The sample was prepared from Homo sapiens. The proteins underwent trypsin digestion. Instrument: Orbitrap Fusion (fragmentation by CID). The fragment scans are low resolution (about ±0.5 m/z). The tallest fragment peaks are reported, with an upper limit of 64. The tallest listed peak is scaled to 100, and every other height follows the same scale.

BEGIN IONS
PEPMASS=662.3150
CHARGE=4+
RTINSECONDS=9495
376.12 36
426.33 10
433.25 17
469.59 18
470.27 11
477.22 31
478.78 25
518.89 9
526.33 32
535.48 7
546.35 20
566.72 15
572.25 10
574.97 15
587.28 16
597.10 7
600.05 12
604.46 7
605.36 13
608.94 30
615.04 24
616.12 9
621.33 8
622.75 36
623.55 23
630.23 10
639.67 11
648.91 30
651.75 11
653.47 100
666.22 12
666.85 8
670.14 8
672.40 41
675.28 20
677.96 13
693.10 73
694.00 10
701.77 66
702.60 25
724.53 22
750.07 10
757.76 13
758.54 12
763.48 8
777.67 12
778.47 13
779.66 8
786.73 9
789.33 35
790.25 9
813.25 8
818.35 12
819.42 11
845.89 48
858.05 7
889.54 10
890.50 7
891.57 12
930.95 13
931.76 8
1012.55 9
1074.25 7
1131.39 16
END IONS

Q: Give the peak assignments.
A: 376.12: y1, 477.22: y2, 478.78: y6^2+, 535.48: y7^2+, 587.28: y3-H2O or a5, 597.10: b5-H2O, 605.36: y3, 608.94: y8^2+, 615.04: b5, 616.12: b5 13C, 622.75: b11^2+, 701.77: y10^2+, 786.73: y12^2+, 789.33: b14^2+, 813.25: b7, 845.89: b15^2+, 858.05: y13-H2O^2+, 889.54: b16^2+, 930.95: b17-H2O^2+, 1012.55: b18-H2O^2+, 1074.25: b9, 1131.39: b10

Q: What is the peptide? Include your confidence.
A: {"FGSYC(+57.02)PTTC(+57.02)GIADFLSTYQTK(+229.16)": "99%"}

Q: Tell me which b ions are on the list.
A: b5, b7, b9, b10, b11, b14, b15 and b16.

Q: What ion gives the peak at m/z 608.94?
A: For m/z 608.94, the assignment is y8^2+: the last 8 residues (FLSTYQTK), charge 2+.

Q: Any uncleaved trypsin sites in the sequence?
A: No site was missed.

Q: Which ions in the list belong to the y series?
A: y1, y2, y3, y6, y7, y8, y10 and y12.